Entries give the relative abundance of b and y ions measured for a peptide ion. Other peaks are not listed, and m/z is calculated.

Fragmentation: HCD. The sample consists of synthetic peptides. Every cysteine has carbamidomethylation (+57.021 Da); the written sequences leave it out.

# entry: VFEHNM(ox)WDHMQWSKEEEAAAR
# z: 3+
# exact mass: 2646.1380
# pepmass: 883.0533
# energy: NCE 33
(175.12 48) y_1
(247.14 30) b_2
(388.23 30) y_4
(513.25 29) b_4
(517.27 13) y_5
(606.75 15) b_9^2
(627.29 16) b_5
(646.32 32) y_6
(672.27 9) b_10^2
(718.34 14) y_12^2
(736.30 9) b_11^2
(774.32 11) b_6
(775.36 63) y_7
(786.86 52) y_13^2
(844.38 13) y_14^2
(903.45 50) y_8
(936.90 11) b_14^2
(937.42 28) y_15^2
(990.49 100) y_9
(1075.43 16) b_8
(1176.56 67) y_10
(1201.50 17) b_19^2
(1304.62 42) y_11

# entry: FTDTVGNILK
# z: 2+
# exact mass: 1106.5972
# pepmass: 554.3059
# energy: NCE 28
(147.11 7) y_1
(249.12 33) b_2
(260.20 7) y_2
(364.15 7) b_3
(372.73 1) y_7^2
(373.28 3) y_3
(465.20 7) b_4
(480.77 2) y_9^2
(487.32 3) y_4
(544.35 40) y_5
(564.27 1) b_5
(643.41 23) y_6
(735.33 1) b_7
(744.46 29) y_7
(848.41 2) b_8
(859.49 100) y_8
(960.54 34) y_9

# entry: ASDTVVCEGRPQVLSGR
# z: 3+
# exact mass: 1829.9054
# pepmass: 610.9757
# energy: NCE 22
(159.08 6) b_2
(175.12 5) y_1
(274.10 3) b_3
(375.15 8) b_4
(378.72 3) y_7^2
(456.77 3) y_8^2
(474.22 14) b_5
(485.28 10) y_9^2
(538.25 4) b_10^2
(549.80 6) y_10^2
(573.29 8) b_6
(629.82 44) y_11^2
(679.35 100) y_12^2
(728.89 19) y_13^2
(756.44 4) y_7
(779.41 18) y_14^2
(836.93 22) y_15^2
(880.44 4) y_16^2

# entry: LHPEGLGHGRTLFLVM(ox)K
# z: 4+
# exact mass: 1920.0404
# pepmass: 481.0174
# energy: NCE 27
(147.11 4) y_1
(251.15 37) b_2
(294.15 2) y_2
(385.87 1) b_11^3
(393.22 1) y_3
(406.57 2) y_10^3
(421.22 1) b_8^2
(425.57 1) y_11^3
(463.27 1) y_12^3
(472.59 1) b_13^3
(482.27 1) y_13^3
(506.30 1) y_4
(510.28 2) b_14^3
(525.29 1) y_14^3
(534.27 1) b_5
(540.82 3) y_9^2
(543.31 1) b_15^3
(557.64 100) y_15^3
(592.32 1) b_16^3
(603.33 2) y_16^3
(609.34 2) y_10^2
(634.85 1) b_12^2
(637.86 5) y_11^2
(647.35 1) b_6
(653.37 1) y_5
(694.40 1) y_12^2
(704.37 1) b_7
(708.38 2) b_13^2
(722.91 12) y_13^2
(764.92 2) b_14^2
(787.43 7) y_14^2
(814.46 1) b_15^2

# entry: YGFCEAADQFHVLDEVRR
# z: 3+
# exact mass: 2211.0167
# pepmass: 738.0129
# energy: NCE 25
(175.12 6) y_1
(221.09 13) b_2
(280.17 2) y_4^2
(368.16 17) b_3
(512.29 2) y_8^2
(528.19 7) b_4
(559.33 7) y_4
(585.82 3) y_9^2
(649.85 15) y_10^2
(657.23 3) b_5
(707.37 21) y_11^2
(742.88 45) y_12^2
(778.40 73) y_13^2
(842.92 93) y_14^2
(922.94 100) y_15^2
(996.47 20) y_16^2
(1024.98 37) y_17^2

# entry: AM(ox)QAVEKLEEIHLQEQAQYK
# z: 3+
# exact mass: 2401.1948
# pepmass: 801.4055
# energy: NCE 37
(147.11 68) y_1
(219.08 96) b_2
(255.14 6) y_4^2
(310.18 100) y_2
(347.14 82) b_3
(418.18 57) b_4
(438.23 23) y_3
(509.27 48) y_4
(517.24 15) b_5
(572.79 33) y_9^2
(629.33 15) y_10^2
(637.33 35) y_5
(646.29 9) b_6
(693.85 6) y_11^2
(698.35 9) b_12^2
(758.38 6) y_12^2
(766.37 46) y_6
(814.92 11) y_13^2
(878.97 13) y_14^2
(883.44 6) b_15^2
(887.47 9) b_8
(894.43 59) y_7
(943.49 12) y_15^2
(993.02 8) y_16^2
(1007.52 73) y_8
(1016.51 11) b_9
(1128.55 8) b_19^2
(1144.57 53) y_9
(1145.55 41) b_10
(1257.66 20) y_10
(1258.63 24) b_11
(1386.70 13) y_11
(1515.74 15) y_12
(1628.83 7) y_13

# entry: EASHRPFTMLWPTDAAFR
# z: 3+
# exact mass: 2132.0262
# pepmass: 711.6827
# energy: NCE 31
(175.12 6) y_1
(201.09 1) b_2
(389.20 26) y_7^2
(393.22 2) y_3
(463.73 7) b_8^2
(464.26 15) y_4
(482.24 6) y_8^2
(529.25 16) b_9^2
(579.29 10) y_5
(581.28 2) b_5
(585.79 15) b_10^2
(678.83 4) b_11^2
(680.34 17) y_6
(727.36 1) b_12^2
(777.39 100) y_7
(854.94 1) y_14^2
(926.45 2) b_8
(963.47 16) y_8
(966.98 2) y_16^2
(1057.49 9) b_9
(1076.55 1) y_9
(1170.57 19) b_10
(1356.65 6) b_11

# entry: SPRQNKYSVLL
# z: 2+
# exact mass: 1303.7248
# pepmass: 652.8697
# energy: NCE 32
(132.10 6) y_1
(245.19 49) y_2
(356.20 23) b_6^2
(437.73 25) b_7^2
(469.25 9) b_4
(481.25 54) b_8^2
(530.78 100) b_9^2
(583.29 32) b_5
(587.32 80) b_10^2
(711.39 46) b_6
(874.45 43) b_7
(961.48 16) b_8
(1060.55 55) b_9

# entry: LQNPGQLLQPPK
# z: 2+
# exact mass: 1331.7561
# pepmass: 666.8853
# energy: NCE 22
(147.11 1) y_1
(242.15 88) b_2
(244.17 3) y_2
(341.22 95) y_3
(356.19 60) b_3
(453.25 1) b_4
(469.28 13) y_4
(489.29 11) y_9^2
(510.27 2) b_5
(546.31 59) y_10^2
(582.36 8) y_5
(610.34 12) y_11^2
(638.33 4) b_6
(695.45 7) y_6
(751.41 11) b_7
(823.50 3) y_7
(864.49 10) b_8
(880.53 6) y_8
(977.58 100) y_9
(992.55 53) b_9
(1089.61 1) b_10
(1091.62 83) y_10

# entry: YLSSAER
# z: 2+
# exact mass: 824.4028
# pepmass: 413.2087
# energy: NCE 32
(175.12 16) y_1
(275.14 2) y_5^2
(277.15 5) b_2
(304.16 1) y_2
(375.20 3) y_3
(462.23 11) y_4
(549.26 100) y_5
(662.35 22) y_6

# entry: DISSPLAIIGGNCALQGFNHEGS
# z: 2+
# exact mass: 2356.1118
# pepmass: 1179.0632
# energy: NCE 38
(229.12 82) b_2
(316.15 24) b_3
(429.17 81) y_4
(543.22 42) y_5
(613.32 15) b_6
(684.36 40) b_7
(690.28 13) y_6
(747.31 100) y_7
(875.36 19) y_8
(988.45 25) y_9
(1059.49 26) y_10
(1447.60 16) y_14